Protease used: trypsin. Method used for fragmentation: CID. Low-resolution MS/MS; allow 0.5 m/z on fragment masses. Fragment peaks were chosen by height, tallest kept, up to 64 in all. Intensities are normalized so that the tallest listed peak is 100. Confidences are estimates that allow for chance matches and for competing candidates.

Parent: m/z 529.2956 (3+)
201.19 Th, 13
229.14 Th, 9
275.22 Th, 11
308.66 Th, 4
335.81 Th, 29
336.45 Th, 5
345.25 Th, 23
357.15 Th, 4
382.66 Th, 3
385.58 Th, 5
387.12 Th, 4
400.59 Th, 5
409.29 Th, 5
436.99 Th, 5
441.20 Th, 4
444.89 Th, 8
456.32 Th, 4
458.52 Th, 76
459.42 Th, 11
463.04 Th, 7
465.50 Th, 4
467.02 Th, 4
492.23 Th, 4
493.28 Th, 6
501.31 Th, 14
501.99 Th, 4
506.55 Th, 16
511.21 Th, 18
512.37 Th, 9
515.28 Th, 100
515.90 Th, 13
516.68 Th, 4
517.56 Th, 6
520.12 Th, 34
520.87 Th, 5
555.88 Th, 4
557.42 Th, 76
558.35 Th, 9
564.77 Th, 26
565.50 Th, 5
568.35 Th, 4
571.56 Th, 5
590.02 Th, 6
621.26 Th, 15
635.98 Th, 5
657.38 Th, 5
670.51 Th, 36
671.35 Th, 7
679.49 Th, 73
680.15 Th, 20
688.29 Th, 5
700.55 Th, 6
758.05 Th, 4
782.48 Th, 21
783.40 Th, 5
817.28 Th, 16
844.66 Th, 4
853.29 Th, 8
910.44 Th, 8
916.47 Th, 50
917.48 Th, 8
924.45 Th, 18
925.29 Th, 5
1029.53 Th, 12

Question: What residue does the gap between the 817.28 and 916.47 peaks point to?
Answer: Observed 99.19, residue mass 99.07, matched to valine (V).

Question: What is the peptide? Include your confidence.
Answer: DLSEDKEVIVIPTK
Posterior probability: 99%
Not ruled out: -

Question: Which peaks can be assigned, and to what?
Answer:
345.25,y3
557.42,y5
670.51,y6
571.56,y10++
635.98,y11++
679.49,y12++
229.14,b2
688.29,b6
817.28,b7
409.29,b7++
916.47,b8
1029.53,b9
515.28,b9++
564.77,b10++
621.26,b11++
506.55,b9-H2O++
201.19,a2
335.81,y6++ or b6-H2O++
458.52,y4 or b8++
558.35,y5 isotope
917.48,b8 isotope

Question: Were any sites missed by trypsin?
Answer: 1 found, after K6.

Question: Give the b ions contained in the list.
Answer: b2, b6, b7, b8, b9, b10 and b11.

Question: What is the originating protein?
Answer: DhaL domain-containing protein (SAMN02745229_02239, A0A1M5ZGR2, Butyrivibrio fibrisolvens), residues 464 to 477.